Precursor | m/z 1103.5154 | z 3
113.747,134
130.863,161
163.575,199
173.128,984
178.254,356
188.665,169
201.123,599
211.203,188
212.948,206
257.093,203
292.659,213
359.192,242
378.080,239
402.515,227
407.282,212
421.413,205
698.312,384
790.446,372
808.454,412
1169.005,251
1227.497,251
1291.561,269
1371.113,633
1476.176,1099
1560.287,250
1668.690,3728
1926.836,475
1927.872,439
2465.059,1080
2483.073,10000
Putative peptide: TVGTPIASVPGSTNTGTVPGSEKDSDSMETEEK
Probability correct: 0.60
Not ruled out: nothing close
Precursor neutral mass: 3307.524 Da
Annotated peaks: {"y(24)": 2483.073, "y(15)": 1668.690, "y(24)-18": 2465.059, "a(2)": 173.128, "b(2)": 201.123, "b(9)-18": 808.454, "y(25)^2": 1291.561, "b(4)": 359.192}

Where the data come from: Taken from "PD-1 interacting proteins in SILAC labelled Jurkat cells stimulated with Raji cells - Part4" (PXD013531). organism=Homo sapiens. Recorded for this sample: strain: Jurkat T cells with heavy-labelled Raji B cells; material: PD-1-OST affinity-purified complexes from cell lysate; extract: Strep-Tactin affinity purification. Digestion: trypsin. Acquisition instrument: Orbitrap Fusion Lumos. The peak lists were processed by MaxQuant, which moves fragments of known charge to their 1+ m/z.